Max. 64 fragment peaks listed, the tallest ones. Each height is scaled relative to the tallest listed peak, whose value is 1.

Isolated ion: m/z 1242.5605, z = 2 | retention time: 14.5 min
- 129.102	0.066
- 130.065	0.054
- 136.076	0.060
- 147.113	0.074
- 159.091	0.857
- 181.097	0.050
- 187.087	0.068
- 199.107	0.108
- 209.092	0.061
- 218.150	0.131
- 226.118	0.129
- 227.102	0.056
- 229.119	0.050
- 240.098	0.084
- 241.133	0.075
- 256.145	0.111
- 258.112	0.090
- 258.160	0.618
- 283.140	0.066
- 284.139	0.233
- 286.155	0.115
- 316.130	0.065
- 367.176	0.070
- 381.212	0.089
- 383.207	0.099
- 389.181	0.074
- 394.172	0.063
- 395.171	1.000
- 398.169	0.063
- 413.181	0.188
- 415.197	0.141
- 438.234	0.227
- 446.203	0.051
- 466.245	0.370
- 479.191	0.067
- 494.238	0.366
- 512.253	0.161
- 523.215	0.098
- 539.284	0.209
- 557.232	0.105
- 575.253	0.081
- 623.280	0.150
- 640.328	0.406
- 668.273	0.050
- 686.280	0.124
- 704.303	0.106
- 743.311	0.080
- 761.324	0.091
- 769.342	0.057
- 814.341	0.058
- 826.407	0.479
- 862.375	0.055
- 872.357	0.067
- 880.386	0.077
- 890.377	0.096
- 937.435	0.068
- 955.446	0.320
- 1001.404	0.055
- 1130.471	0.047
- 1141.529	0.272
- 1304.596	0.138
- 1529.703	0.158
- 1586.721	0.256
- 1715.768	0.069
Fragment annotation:
129.10: y1-18
136.08: immonium Y
147.11: y1
159.09: immonium W
199.11: a2
209.09: b2-18
218.15: y2
226.12: int PQ
227.10: b2
229.12: int VE
256.15: int PW-28
258.16: int WV-28
283.14: int GPQ
284.14: int PW
286.16: int WV
316.13: int WE
381.21: y3
383.21: int PWV
389.18: int PQY
395.17: b3-18
413.18: b3
415.20: int WVE
438.23: y4
446.20: int GPQY
479.19: int YWE
494.24: b4-18
512.25: b4
539.28: y5
623.28: b5-18
640.33: y6
704.30: int PQYWE
826.41: y7
880.39: b7-18
890.38: int PQYWEW
937.44: y8-18
955.45: y8
1141.53: y9
1304.60: y10
1529.70: y12
1586.72: y13
1715.77: y14
Hits:
1) EPWVEQEGPQYWEWTTGYAK (prob. 99%)
Mods: none | Monoisotopic mass: 2483.1070 Da | Precursor error: -0.2 ppm | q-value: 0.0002 | Residues the ladder does not order: E1-P2, E5-Q6, P9-Q10

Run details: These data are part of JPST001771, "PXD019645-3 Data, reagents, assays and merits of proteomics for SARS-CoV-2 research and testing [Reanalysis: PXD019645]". Sample conditions: material: cells. The digesting enzyme was trypsin. The instrument was Orbitrap Fusion Lumos.